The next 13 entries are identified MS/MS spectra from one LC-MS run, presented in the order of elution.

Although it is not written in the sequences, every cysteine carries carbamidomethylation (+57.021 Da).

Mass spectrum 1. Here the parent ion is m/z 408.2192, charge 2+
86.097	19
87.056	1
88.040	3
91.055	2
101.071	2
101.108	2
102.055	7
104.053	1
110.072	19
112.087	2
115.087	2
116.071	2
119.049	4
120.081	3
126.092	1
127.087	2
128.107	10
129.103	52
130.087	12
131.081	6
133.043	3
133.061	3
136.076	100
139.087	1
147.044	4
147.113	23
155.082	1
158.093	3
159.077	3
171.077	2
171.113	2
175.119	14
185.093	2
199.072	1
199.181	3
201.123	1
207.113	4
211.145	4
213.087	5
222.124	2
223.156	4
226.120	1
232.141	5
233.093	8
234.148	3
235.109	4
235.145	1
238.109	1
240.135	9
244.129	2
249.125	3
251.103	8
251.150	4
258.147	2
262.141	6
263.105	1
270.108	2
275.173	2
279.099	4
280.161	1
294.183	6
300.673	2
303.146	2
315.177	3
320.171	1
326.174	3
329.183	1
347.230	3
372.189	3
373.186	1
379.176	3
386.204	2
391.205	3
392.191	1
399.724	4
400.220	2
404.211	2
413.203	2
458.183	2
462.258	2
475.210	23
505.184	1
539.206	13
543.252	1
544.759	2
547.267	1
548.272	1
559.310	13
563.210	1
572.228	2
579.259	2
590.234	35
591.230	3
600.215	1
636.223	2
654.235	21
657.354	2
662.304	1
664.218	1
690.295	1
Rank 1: SAGPVEQK (0.90)
Backbone bonds with an ion: 5 of 7 | Order not shown by the fragments: S1-A2, P4-V5
Peak annotations: 101.07 = imm Q; 101.11 = imm K; 102.06 = imm E; 129.10 = y1-H2O; 130.09 = y1-NH3; 131.08 = a2; 147.11 = y1; 159.08 = b2; 258.15 = y2-NH3; 275.17 = y2; 300.67 = y5^2+; 320.17 = y6-H2O^2+; 329.18 = y6^2+; 386.20 = y3-H2O; 404.21 = y3; 657.35 = y6

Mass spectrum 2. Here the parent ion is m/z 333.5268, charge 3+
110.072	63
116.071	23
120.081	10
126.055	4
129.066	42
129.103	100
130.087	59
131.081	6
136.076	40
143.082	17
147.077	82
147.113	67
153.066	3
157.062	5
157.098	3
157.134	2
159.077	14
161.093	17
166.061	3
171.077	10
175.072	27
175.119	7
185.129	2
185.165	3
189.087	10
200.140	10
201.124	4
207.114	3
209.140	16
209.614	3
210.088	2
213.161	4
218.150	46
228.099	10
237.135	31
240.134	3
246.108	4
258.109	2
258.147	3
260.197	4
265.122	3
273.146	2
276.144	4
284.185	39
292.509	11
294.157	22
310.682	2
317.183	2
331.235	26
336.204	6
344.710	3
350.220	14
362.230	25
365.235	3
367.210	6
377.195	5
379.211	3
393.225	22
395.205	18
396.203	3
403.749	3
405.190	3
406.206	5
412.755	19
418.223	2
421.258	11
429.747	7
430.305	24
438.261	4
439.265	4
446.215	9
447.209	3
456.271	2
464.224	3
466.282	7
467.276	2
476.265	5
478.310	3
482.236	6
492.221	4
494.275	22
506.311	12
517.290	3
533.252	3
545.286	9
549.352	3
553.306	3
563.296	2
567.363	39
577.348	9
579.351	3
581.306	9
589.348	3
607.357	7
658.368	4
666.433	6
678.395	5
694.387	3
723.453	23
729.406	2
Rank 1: SSTGVHVIAK (0.99)
Backbone bonds with an ion: 9 of 9 | Order not shown by the fragments: none
Peak annotations: 110.07 = imm H; 129.10 = y1-H2O; 130.09 = y1-NH3; 131.08 = int. TG-CO; 147.08 = a2; 147.11 = y1; 157.06 = b2-H2O; 157.10 = int. GV; 157.13 = int. IA-CO; 159.08 = int. TG; 161.09 = int. ST-CO; 171.08 = int. ST-H2O; 175.07 = b2; 185.13 = int. IA; 185.17 = int. VI-CO; 189.09 = int. ST; 200.14 = y2-H2O; 201.12 = y2-NH3; 209.14 = int. VH-CO; 213.16 = int. VI; 218.15 = y2; 228.10 = int. STG-H2O; 237.14 = int. VH; 240.13 = int. TGV-H2O; 246.11 = int. STG; 258.11 = b3-H2O; 258.15 = int. TGV; 284.19 = y5^2+; 294.16 = int. GVH; 331.24 = y3; 336.20 = int. VHV; 350.22 = int. HVI; 362.23 = y7^2+; 393.23 = int. GVHV; 395.21 = int. TGVH; 403.75 = y8-H2O^2+; 412.76 = y8^2+; 421.26 = int. HVIA; 430.31 = y4; 456.27 = y9^2+; 567.36 = y5; 666.43 = y6; 723.45 = y7

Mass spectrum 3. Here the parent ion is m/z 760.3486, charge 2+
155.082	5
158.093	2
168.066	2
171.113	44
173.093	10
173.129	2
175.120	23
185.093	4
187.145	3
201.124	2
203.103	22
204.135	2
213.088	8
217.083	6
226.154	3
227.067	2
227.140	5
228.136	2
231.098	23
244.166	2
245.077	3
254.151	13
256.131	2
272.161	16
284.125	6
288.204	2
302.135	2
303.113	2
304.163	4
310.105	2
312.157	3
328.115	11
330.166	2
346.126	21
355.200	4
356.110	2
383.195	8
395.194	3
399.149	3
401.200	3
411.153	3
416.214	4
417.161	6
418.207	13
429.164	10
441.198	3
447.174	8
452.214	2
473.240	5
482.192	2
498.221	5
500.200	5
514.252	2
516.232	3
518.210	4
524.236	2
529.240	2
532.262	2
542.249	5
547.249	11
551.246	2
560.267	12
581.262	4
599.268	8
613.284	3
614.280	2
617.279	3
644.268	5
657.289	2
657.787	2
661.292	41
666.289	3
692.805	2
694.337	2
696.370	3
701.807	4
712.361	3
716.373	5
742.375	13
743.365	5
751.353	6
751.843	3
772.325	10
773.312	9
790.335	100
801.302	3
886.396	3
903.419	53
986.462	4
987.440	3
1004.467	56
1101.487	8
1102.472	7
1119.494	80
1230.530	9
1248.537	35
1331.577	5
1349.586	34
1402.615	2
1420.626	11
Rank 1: VATEDTIENENER (0.99)
Backbone bonds with an ion: 12 of 12 | Taxon: Bombyx mori | Order not shown by the fragments: none
Peak annotations: 155.08 = int. AT-H2O; 158.09 = y1-NH3; 171.11 = b2; 173.09 = int. AT; 175.12 = y1; 203.10 = int. TE-CO; 213.09 = int. TE-H2O; 217.08 = int. DT; 227.07 = int. ED-H2O; 231.10 = int. TE; 244.17 = a3; 245.08 = int. ED; 254.15 = b3-H2O; 272.16 = b3; 284.13 = int. ATE-H2O; 302.14 = int. ATE; 304.16 = y2; 312.16 = int. DTI-H2O; 328.12 = int. TED-H2O; 330.17 = int. DTI; 346.13 = int. TED; 383.20 = b4-H2O; 401.20 = b4; 417.16 = int. ATED; 418.21 = y3; 447.17 = int. TEDT; 452.21 = y7^2+; 498.22 = b5-H2O; 516.23 = b5; 529.24 = y4-H2O; 547.25 = y4; 551.25 = y9-H2O^2+; 599.27 = b6-H2O; 617.28 = b6; 644.27 = y5-NH3; 661.29 = y5; 666.29 = y11-H2O^2+; 701.81 = y12-H2O^2+; 751.84 = precursor-NH3^2+; 772.33 = y6-H2O; 773.31 = y6-NH3; 790.34 = y6; 886.40 = y7-NH3; 903.42 = y7; 986.46 = y8-H2O; 987.44 = y8-NH3; 1004.47 = y8; 1101.49 = y9-H2O; 1119.49 = y9; 1230.53 = y10-H2O; 1248.54 = y10; 1331.58 = y11-H2O; 1349.59 = y11; 1402.62 = y12-H2O; 1420.63 = y12

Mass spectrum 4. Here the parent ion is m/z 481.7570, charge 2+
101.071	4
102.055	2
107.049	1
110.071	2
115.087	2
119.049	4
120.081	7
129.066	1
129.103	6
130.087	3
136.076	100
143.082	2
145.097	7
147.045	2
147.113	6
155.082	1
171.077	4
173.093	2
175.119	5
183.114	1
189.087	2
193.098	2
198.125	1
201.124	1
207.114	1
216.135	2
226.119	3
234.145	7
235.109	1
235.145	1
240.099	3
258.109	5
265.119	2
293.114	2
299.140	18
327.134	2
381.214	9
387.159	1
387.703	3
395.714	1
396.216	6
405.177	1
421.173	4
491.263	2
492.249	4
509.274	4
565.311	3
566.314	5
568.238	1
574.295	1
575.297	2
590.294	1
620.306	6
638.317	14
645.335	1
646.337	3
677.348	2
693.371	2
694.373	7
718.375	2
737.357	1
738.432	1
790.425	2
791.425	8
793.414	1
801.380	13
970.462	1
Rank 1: TAPQYNLR (0.95)
Backbone bonds with an ion: 4 of 7 | Taxon: Bombyx mori | Order not shown by the fragments: T1-A2, Y5-L7
Peak annotations: 101.07 = imm Q; 136.08 = imm Y; 145.10 = a2; 155.08 = b2-H2O; 173.09 = b2; 175.12 = y1; 395.71 = y6^2+; 565.31 = y4; 693.37 = y5; 790.43 = y6
Probable second peptide in the scan: YYEQFSK, 2+, precursor 482.72. Ions: 147.11 = y1; 234.15 = y2; 327.13 = b2; 381.21 = y3; 509.27 = y4; 638.32 = y5; 801.38 = y6

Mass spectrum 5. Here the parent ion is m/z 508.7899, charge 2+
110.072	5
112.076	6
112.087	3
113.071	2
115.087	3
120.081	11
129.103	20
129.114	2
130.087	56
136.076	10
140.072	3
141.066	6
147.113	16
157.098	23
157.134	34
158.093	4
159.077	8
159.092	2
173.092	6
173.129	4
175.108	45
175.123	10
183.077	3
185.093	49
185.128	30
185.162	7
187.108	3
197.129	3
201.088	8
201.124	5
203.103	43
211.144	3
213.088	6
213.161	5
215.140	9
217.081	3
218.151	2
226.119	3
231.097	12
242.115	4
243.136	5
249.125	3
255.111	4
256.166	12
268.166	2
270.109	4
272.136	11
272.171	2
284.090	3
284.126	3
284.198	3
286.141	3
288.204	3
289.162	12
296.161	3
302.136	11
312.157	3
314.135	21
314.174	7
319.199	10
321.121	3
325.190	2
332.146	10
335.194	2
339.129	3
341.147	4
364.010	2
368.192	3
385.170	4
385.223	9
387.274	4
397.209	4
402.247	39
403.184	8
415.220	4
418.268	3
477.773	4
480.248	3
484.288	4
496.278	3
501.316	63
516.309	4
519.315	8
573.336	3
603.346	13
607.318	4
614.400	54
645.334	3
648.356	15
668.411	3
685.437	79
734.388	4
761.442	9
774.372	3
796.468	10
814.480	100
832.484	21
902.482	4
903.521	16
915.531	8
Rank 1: TTEALVLNR (0.99)
Backbone bonds with an ion: 7 of 8 | Order not shown by the fragments: N8-R9
Peak annotations: 112.09 = imm R-NH3; 129.11 = imm R; 157.13 = int. AL-CO; 158.09 = y1-NH3; 173.09 = int. EA-CO; 175.11 = a2; 183.08 = int. EA-H2O; 185.09 = b2-H2O; 185.13 = int. AL; 201.09 = int. EA; 203.10 = b2; 213.09 = int. TE-H2O; 213.16 = int. LV; 231.10 = int. TE; 272.14 = y2-NH3; 284.13 = int. TEA-H2O; 284.20 = int. ALV; 289.16 = y2; 296.16 = int. EAL-H2O; 302.14 = int. TEA; 314.14 = b3-H2O; 314.17 = int. EAL; 332.15 = b3; 385.17 = b4-H2O; 385.22 = y3-NH3; 402.25 = y3; 403.18 = b4; 415.22 = int. TEAL; 484.29 = y4-NH3; 501.32 = y4; 614.40 = y5; 668.41 = y6-NH3; 685.44 = y6; 796.47 = y7-H2O; 814.48 = y7; 915.53 = y8

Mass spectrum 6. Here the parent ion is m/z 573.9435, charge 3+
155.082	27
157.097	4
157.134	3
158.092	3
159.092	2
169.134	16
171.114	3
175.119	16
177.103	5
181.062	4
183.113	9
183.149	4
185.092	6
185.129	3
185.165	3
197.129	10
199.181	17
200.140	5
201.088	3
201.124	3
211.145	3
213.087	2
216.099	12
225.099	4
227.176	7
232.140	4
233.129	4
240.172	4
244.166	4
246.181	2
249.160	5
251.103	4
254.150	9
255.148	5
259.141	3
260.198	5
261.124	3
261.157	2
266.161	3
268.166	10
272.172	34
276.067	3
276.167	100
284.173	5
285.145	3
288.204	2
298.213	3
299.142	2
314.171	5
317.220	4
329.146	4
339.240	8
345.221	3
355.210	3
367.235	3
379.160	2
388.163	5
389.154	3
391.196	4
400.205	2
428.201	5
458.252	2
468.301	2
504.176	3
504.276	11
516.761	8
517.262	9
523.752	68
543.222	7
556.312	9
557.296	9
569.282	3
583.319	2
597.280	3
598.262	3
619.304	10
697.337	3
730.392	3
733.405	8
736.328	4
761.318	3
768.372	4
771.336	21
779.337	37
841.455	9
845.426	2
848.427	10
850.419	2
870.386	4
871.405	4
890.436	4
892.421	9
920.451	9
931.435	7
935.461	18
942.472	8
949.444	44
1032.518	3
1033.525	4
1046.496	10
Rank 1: QVYSHYPDFDLAHK (0.90)
Backbone bonds with an ion: 8 of 13 | Order not shown by the fragments: Q1-Y3, S4-Y6, H13-K14
Peak annotations: 200.14 = a2; 266.16 = y2-H2O; 284.17 = y2; 299.14 = b5-H2O^2+; 355.21 = y3; 391.20 = b3; 468.30 = y4; 583.32 = y5; 597.28 = b5-H2O; 598.26 = b5-NH3; 730.39 = y6; 761.32 = b6-NH3; 845.43 = y7; 942.47 = y8
Probable second peptide in the scan: VPGICDIDTR, 2+, precursor 573.29. Ions: 175.12 = y1; 197.13 = b2; 254.15 = b3; 276.17 = y2; 367.24 = b4; 619.30 = y5; 779.34 = y6; 892.42 = y7; 949.44 = y8; 1046.50 = y9

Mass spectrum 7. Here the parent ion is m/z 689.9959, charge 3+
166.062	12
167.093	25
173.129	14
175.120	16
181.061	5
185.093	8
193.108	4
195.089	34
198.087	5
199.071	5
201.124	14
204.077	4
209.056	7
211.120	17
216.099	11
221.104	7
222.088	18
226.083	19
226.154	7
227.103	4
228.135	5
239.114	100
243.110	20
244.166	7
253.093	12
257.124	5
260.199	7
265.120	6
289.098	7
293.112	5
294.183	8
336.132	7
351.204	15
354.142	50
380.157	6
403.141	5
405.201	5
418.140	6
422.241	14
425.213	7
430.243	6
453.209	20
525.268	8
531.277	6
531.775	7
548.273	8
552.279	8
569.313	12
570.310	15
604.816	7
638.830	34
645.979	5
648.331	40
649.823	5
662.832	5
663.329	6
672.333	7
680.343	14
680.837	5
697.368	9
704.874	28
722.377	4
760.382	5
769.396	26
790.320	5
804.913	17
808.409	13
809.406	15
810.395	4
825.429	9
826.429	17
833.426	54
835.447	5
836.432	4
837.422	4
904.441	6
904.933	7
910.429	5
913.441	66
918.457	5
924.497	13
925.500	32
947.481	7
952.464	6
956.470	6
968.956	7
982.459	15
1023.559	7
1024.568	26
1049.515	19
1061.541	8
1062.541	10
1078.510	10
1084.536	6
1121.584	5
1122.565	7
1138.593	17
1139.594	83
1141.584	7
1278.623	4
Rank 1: NQCGAEISIMGYGTRPSAR (0.99)
Backbone bonds with an ion: 10 of 18 | Order not shown by the fragments: N1-Q2, M10-R15, P16-A18
Peak annotations: 175.12 = y1; 226.08 = b2-NH3; 243.11 = b2; 289.10 = int. CGA; 403.14 = b3; 418.14 = int. CGAE; 430.24 = y4; 548.27 = y10^2+; 569.31 = y5-NH3; 604.82 = y11^2+; 648.33 = y12^2+; 704.87 = y13^2+; 769.40 = y14^2+; 804.91 = y15^2+; 833.43 = y16^2+; 904.44 = y17-H2O^2+; 904.93 = y17-NH3^2+; 913.44 = y17^2+; 947.48 = y9-NH3; 968.96 = y18-NH3^2+; 1078.51 = y10-NH3; 1278.62 = y12-NH3
Probable second peptide in the scan: THDVVQQFAGFK, 2+, precursor 688.86. Ions: 239.11 = b2; 294.18 = y2; 351.20 = y3; 354.14 = b3; 422.24 = y4; 453.21 = b4; 552.28 = b5; 680.34 = b6; 697.37 = y6; 825.43 = y7; 924.50 = y8; 1023.56 = y9; 1138.59 = y10

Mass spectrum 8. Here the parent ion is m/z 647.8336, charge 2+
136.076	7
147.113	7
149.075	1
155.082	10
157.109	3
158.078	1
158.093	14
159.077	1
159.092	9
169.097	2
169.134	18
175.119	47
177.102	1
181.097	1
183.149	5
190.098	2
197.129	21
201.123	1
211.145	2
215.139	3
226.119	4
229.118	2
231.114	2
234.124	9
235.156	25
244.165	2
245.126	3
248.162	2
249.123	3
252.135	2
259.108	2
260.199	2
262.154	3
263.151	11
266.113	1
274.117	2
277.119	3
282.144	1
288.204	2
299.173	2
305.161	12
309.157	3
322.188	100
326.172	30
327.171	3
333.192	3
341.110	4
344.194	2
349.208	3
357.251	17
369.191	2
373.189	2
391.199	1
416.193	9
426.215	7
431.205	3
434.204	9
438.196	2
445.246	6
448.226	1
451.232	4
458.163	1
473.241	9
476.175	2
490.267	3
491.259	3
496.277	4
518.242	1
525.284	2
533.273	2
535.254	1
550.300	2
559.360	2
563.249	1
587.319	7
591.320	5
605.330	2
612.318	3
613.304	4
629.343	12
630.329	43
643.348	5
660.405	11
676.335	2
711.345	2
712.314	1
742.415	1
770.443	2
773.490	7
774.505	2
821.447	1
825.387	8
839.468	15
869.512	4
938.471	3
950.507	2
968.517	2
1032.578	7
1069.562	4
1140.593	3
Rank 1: GPATEPVFFTTK (0.90)
Backbone bonds with an ion: 10 of 11 | Taxon: Bombyx mori | Order not shown by the fragments: G1-P2
Peak annotations: 147.11 = y1; 155.08 = b2; 226.12 = b3; 248.16 = y2; 299.17 = a4; 309.16 = b4-H2O; 327.17 = b4; 349.21 = y3; 438.20 = b5-H2O; 496.28 = y4; 535.25 = b6-H2O; 643.35 = y5; 742.42 = y6; 821.45 = y7-H2O; 839.47 = y7; 950.51 = y8-H2O; 968.52 = y8; 1069.56 = y9; 1140.59 = y10

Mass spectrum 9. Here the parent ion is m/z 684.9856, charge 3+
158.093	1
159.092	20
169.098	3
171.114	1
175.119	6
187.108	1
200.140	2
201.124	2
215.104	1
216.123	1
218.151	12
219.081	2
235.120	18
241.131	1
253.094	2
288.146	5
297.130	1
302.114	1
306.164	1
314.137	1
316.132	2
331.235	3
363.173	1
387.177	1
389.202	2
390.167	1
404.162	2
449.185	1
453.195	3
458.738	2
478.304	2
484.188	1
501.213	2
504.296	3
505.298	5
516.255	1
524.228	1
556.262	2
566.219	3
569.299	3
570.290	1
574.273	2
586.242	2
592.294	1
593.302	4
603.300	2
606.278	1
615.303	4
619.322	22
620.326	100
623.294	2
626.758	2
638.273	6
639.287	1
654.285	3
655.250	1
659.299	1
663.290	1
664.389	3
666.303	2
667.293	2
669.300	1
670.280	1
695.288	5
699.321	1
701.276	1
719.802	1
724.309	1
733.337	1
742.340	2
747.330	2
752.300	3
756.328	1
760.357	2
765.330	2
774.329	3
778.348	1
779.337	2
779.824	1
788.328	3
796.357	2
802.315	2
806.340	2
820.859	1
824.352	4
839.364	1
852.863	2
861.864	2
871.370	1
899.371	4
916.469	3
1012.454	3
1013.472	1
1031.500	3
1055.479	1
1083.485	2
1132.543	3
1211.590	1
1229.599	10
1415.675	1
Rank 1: HPAM(+15.99)ANWPTDHDWFIAK (0.99)
Backbone bonds with an ion: 12 of 16 | Taxon: Bombyx mori | Order not shown by the fragments: H1-P2, A3-M4, H11-D12, A16-K17
Peak annotations: 159.09 = imm W; 200.14 = y2-H2O; 201.12 = y2-NH3; 218.15 = y2; 235.12 = b2; 288.15 = b3-H2O; 314.14 = int. PTD; 316.13 = int. PAM(+15.99); 331.24 = y3; 404.16 = int. AM(+15.99)AN; 449.19 = int. DWF; 453.20 = b4; 458.74 = y7^2+; 478.30 = y4; 501.21 = int. PAM(+15.99)AN; 516.26 = y8^2+; 524.23 = b5; 566.22 = int. PTDHD; 574.27 = b6-CH4SO; 586.24 = int. HDWF; 615.30 = y10^2+; 638.27 = b6; 664.39 = y5; 695.29 = b12^2+; 752.30 = int. PTDHDW; 760.36 = b7-CH4SO; 788.33 = b13^2+; 796.36 = a7; 806.34 = b7-H2O; 824.35 = b7; 852.86 = b14-H2O^2+; 861.86 = b14^2+; 916.47 = y7; 1031.50 = y8; 1132.54 = y9; 1211.59 = y10-H2O; 1229.60 = y10; 1415.68 = y11

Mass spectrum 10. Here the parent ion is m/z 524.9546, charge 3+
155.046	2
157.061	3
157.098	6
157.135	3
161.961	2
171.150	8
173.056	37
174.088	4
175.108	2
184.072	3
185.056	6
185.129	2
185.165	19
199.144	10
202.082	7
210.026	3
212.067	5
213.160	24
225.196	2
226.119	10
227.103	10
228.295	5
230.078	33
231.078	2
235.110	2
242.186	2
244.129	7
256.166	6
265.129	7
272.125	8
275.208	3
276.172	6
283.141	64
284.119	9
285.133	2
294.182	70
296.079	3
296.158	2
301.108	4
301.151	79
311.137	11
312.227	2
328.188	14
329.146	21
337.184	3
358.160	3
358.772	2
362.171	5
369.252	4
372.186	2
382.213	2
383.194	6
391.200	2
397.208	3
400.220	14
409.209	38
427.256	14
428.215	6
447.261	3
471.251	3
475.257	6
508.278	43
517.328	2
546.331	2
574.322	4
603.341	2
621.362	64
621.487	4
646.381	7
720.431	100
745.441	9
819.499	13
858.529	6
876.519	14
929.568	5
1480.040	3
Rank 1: NSEEALAIVEEIKK (0.90)
Backbone bonds with an ion: 6 of 13 | Order not shown by the fragments: N1-S2, E3-L6, E10-I12
Peak annotations: 174.09 = a2; 184.07 = b2-H2O; 185.06 = b2-NH3; 202.08 = b2; 275.21 = y2; 646.38 = y5; 745.44 = y6; 858.53 = y7; 929.57 = y8

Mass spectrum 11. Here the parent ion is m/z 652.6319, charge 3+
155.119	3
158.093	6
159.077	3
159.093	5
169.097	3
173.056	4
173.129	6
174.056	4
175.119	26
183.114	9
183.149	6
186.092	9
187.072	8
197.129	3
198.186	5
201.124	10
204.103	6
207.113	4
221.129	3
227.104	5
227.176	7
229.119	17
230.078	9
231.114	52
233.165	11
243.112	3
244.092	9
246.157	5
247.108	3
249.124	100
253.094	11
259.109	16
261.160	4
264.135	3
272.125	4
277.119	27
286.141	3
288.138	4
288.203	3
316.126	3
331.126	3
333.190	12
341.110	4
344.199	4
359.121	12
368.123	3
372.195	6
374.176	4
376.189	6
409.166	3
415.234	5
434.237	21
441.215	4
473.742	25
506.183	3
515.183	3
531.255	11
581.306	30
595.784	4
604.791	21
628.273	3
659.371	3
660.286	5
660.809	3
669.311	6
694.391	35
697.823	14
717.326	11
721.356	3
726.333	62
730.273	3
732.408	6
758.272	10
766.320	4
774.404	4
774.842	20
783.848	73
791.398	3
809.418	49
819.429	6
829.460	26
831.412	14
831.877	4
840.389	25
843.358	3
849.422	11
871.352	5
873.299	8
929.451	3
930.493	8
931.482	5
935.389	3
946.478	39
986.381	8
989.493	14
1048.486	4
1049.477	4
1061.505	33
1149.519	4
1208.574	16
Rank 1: EFLDGGEFDHDLFTSAR (0.99)
Backbone bonds with an ion: 15 of 16 | Taxon: Bombyx mori | Order not shown by the fragments: E1-F2
Peak annotations: 158.09 = y1-NH3; 159.08 = int. SA; 173.06 = int. DG; 175.12 = y1; 187.07 = int. GE; 201.12 = int. LD-CO; 229.12 = int. LD; 230.08 = int. DGG; 233.17 = int. FL-CO; 244.09 = int. GGE; 246.16 = y2; 249.12 = a2; 253.09 = int. DH; 259.11 = b2-H2O; 261.16 = int. FL; 277.12 = b2; 286.14 = int. LDG; 333.19 = y3; 359.12 = int. DGGE; 368.12 = int. DHD; 372.20 = b3-H2O; 376.19 = int. FLD; 434.24 = y4; 473.74 = y8^2+; 531.26 = y9^2+; 581.31 = y5; 595.78 = y10-H2O^2+; 604.79 = y10^2+; 669.31 = y11^2+; 694.39 = y6; 697.82 = y12^2+; 717.33 = y13-H2O^2+; 726.33 = y13^2+; 774.84 = y14-H2O^2+; 783.85 = y14^2+; 809.42 = y7; 831.88 = y15-NH3^2+; 840.39 = y15^2+; 929.45 = y8-NH3; 946.48 = y8; 1061.51 = y9; 1208.57 = y10

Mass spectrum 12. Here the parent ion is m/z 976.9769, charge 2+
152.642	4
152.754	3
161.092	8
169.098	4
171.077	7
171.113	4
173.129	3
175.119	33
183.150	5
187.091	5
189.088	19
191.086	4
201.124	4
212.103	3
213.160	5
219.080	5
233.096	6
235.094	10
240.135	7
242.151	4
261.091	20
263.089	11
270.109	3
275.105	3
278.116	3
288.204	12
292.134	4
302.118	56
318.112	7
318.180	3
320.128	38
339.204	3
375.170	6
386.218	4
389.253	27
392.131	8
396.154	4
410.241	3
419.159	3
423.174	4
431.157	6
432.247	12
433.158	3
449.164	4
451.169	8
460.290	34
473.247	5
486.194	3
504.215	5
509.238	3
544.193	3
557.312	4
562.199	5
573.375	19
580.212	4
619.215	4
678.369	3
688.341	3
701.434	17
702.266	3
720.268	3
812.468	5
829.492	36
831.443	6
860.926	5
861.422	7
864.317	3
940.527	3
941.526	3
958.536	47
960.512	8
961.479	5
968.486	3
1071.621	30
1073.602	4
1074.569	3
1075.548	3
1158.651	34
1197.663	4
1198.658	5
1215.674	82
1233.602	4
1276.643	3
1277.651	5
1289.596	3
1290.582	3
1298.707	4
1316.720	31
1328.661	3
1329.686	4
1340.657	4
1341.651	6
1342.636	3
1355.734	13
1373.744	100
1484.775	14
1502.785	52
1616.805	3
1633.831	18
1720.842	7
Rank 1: TSMMEGTGSLEQQLATLR (0.99)
Backbone bonds with an ion: 16 of 17 | Order not shown by the fragments: T1-S2
Peak annotations: 161.09 = a2; 171.08 = b2-H2O; 173.13 = int. SL-CO; 175.12 = y1; 189.09 = b2; 191.09 = int. SM-CO; 201.12 = int. SL; 219.08 = int. SM; 233.10 = int. ME-CO; 235.09 = int. MM-CO; 242.15 = int. QL; 261.09 = int. ME; 263.09 = int. MM; 288.20 = y2; 292.13 = a3; 302.12 = b3-H2O; 318.11 = int. MEG; 320.13 = b3; 389.25 = y3; 392.13 = int. MME; 419.16 = int. MEGT; 423.17 = a4; 433.16 = b4-H2O; 451.17 = b4; 460.29 = y4; 562.20 = b5-H2O; 573.38 = y5; 580.21 = b5; 678.37 = y13-H2O^2+; 701.43 = y6; 720.27 = b7-H2O; 812.47 = y7-NH3; 829.49 = y7; 940.53 = y8-H2O; 941.53 = y8-H2O M+1; 958.54 = y8; 1071.62 = y9; 1158.65 = y10; 1197.66 = y11-H2O; 1198.66 = y11-H2O M+1; 1215.67 = y11; 1298.71 = y12-H2O; 1316.72 = y12; 1355.73 = y13-H2O; 1373.74 = y13; 1484.78 = y14-H2O; 1502.79 = y14; 1616.81 = y15-NH3; 1633.83 = y15

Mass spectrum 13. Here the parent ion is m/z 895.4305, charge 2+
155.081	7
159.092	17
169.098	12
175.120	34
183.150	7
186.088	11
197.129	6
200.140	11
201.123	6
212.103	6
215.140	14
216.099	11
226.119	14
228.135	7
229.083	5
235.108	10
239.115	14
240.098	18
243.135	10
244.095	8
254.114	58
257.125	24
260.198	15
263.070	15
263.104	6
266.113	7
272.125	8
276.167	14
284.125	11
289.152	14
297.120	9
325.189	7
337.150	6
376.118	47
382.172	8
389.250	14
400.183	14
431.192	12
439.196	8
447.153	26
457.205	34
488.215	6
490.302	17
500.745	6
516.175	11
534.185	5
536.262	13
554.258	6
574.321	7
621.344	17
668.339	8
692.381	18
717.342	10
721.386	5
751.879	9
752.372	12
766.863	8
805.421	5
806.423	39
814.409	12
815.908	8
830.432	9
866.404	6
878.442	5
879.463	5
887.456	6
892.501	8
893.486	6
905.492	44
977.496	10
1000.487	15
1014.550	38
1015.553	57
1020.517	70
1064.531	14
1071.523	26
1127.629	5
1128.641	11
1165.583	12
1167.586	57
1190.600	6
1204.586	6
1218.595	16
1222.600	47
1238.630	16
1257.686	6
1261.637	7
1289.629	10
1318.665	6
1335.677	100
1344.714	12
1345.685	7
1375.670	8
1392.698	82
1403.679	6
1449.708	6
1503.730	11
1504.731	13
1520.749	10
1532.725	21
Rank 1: (+42.01)-ADM(+15.99)ASEIPINIEDSVK (0.90)
Backbone bonds with an ion: 6 of 15 | Taxon: Bombyx mori | Order not shown by the fragments: A1-D2, P8-K16
Peak annotations: 229.08 = b2; 376.12 = b3; 447.15 = b4; 516.18 = b5-H2O; 534.19 = b5; 1014.55 = y9; 1127.63 = y10

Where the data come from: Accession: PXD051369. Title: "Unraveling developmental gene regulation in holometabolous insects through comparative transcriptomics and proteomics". Source organism: Bombyx mori. The sample: material: whole animal; time: pupa, day 3 post-pupation; stage: pupa. The peptides come from proteins digested with trypsin. Fragment spectra were generated by HCD and measured on Orbitrap Exploris 480.